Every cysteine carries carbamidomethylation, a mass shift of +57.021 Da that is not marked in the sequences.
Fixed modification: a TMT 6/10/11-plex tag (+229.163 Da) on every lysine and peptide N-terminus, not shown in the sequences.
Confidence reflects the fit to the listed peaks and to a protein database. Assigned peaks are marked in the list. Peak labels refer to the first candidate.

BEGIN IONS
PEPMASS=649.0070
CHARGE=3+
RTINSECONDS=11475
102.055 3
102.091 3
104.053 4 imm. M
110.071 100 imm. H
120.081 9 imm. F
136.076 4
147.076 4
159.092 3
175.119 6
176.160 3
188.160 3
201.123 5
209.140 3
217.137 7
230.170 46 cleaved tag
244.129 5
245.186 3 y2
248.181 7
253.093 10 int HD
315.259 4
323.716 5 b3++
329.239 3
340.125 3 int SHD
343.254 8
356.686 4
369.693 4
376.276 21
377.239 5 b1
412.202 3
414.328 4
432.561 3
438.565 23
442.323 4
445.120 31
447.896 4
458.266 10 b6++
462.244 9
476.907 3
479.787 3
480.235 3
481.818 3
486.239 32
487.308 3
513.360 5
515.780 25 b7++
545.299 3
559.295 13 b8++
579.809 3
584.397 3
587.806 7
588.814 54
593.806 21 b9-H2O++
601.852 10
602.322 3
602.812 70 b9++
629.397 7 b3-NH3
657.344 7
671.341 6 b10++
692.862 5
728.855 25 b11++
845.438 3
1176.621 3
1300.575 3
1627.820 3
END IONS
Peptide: FLRPGDDSSHDLMLL
Estimated probability: 99%
Modifications: only the fixed ones; Formula: C83[13C]4H138N21[15N]O26S; Precursor mass error: +0.7 ppm; Share of listed intensity explained: 52%; Cleavages seen: 9 of 14; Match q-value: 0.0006; Protein match: Prostate-specific antigen (KLK3, P07288); Protein positions: 110-124; Precursor neutral mass: 1943.999 Da; Specificity: one end was not made by the enzyme

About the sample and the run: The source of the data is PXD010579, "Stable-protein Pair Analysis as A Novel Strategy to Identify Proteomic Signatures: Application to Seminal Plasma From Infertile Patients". Source species: Homo sapiens. Conditions of this sample: material: seminal plasma. The digestion used trypsin. MS2 spectra: HCD, acquired on LTQ Orbitrap Velos.